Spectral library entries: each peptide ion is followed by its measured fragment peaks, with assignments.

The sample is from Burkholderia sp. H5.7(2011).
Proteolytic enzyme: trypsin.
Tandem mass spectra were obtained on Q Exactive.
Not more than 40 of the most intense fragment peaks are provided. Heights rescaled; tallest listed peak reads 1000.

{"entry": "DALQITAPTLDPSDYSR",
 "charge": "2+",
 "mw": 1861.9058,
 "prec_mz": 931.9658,
 "productMz": [136.076,159.077,187.072,214.156,217.083,242.150,246.182,249.160,272.172,277.156,300.155,303.671,313.188,317.181,325.188,326.174,341.144,343.199,428.214,435.235,454.228,541.299,582.292,624.334,637.301,642.348,676.388,695.369,713.389,724.326,839.358,1132.520,1133.526,1140.612,1150.542,1221.575,1241.654,1322.626,1324.618,1435.713],
 "relInt": [92,34,139,52,33,286,37,93,86,48,316,38,48,88,54,36,98,40,287,213,156,94,59,31,32,48,46,52,30,216,46,33,35,44,1000,295,45,593,66,195],
 "label": ["immonium Y","a(2)+","b(2)+","internal-LQ-CO","","internal-LQ","","","","","b(3)+","","internal-ALQ","","internal-QIT-H2O","internal-LDP","","internal-QIT","b(4)+","","","b(5)+","","b(6)-H2O+","","b(6)+","","b(7)-H2O+","b(7)+","y(6)+","y(7)+","y(10)-H2O+","y(10)-NH3+","","y(10)+","y(11)+","","y(12)+","","y(13)+"]}
Confidence: 0.99

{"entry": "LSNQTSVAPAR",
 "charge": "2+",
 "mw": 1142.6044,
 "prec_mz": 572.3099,
 "productMz": [86.097,87.056,132.076,173.128,175.118,181.624,201.122,202.081,208.839,243.108,297.154,303.683,332.193,343.209,414.247,455.228,463.248,513.313,529.358,550.380,600.345,701.394,702.388,812.421,829.445,943.481,1030.513,1041.503],
 "relInt": [652,213,67,88,206,53,96,55,254,214,61,73,101,442,545,65,81,344,91,542,876,1000,215,64,315,153,104,78],
 "label": ["immonium L/I","immonium N","","a(2)+","y(1)+","","b(2)+","internal-SN","","internal-NQ","b(3)-H2O+","","","y(3)+","y(4)+","","y(9)-H2O++","y(5)+","","","y(6)+","y(7)+","","y(8)-NH3+","y(8)+","y(9)+","y(10)+",""]}
Confidence: 0.99

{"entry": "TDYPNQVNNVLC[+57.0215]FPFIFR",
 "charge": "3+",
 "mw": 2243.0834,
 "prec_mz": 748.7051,
 "productMz": [175.120,189.087,212.103,214.120,217.082,217.134,229.093,245.129,274.123,280.112,322.188,328.162,340.163,340.201,380.146,435.273,439.230,465.231,523.726,573.263,582.338,650.290,662.369,667.318,679.395,719.295,766.385,818.370,826.462,830.379,929.444,932.408,969.474,986.494,1029.422,1046.445,1058.560,1099.581,1145.511,1426.717],
 "relInt": [168,85,87,69,265,77,115,81,44,87,123,97,136,143,115,43,46,75,67,36,114,100,42,164,935,113,153,125,502,71,35,40,38,1000,95,144,41,815,84,37],
 "label": ["y(1)+","a(2)+","internal-PN","internal-VN","b(2)+","internal-FP-CO","internal-NN","internal-FP","internal-LC[+57.0215]","","y(2)+","internal-VNN","internal-PNQ","y(5)++","b(3)+","y(3)+","internal-PNQV","","","","y(4)+","","y(5)-NH3+","internal-PNQVNN","y(5)+","b(6)+","","b(7)+","y(6)+","","","b(8)+","y(7)-NH3+","y(7)+","b(9)-NH3+","b(9)+","","y(8)+","b(10)+","y(11)+"]}
Confidence: 0.99

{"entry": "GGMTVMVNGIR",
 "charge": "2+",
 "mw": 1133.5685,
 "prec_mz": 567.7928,
 "productMz": [84.045,86.097,104.053,106.049,120.081,129.103,136.076,171.113,173.129,175.119,201.123,203.121,205.100,215.085,217.081,233.096,246.091,297.156,329.128,332.110,345.226,347.139,385.257,400.202,402.185,428.197,442.242,459.268,477.741,478.242,499.576,558.336,689.377,690.380,788.446,789.448,889.497,890.496,954.472,955.475],
 "relInt": [47,301,816,60,57,74,50,89,175,254,144,49,48,80,47,84,114,81,266,122,76,133,48,117,48,116,61,193,68,113,49,322,729,1000,244,463,121,333,90,141],
 "label": ["","immonium L/I","immonium M","","","","","internal-GI","internal-TV-CO","y(1)+","internal-TV","","internal-MT-CO","internal-MT-H2O","","internal-MT","b(3)+","","b(4)-H2O+","","y(3)+","b(4)+","","","","b(5)-H2O+","y(4)-NH3+","y(4)+","","","","y(5)+","y(6)+","","y(7)+","","y(8)+","","",""]}
Confidence: 0.99